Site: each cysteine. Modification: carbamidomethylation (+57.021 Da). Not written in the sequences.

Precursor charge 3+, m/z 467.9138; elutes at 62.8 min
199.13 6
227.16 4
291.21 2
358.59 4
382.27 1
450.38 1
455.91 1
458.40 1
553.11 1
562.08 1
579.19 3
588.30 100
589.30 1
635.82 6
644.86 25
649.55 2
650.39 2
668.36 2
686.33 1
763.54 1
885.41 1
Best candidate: ILSQEDYFDK(+8)K(+8)
Conf.: 99%
PTMs: a heavy SILAC label on K10 and a heavy SILAC label on K11
Elemental formula: C51[13C]12H96N10[15N]4O21
Calculated mass: 1400.7158 Da
Error: +2.7 ppm
Bond coverage: 3 of 10
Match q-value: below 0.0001
Source protein: Transcriptional regulator SarA (sarA, A6QES8)
Residues: 73-83
Species: Staphylococcus aureus
Order not fixed by the main ion series: S3-D6, Y7-K11
Assigned peaks:
  588.30 y9++
  644.86 y10++
  199.13 a2
  635.82 y10-H2O++
  227.16 b2
  358.59 y5++
  579.19 y9-H2O++
  686.33 b6

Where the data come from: Sample: Staphylococcus aureus subsp. aureus str. Newman. enzyme=trypsin. Fragmentation used: CID. Fragment masses are of low resolution, good to about 0.5 m/z.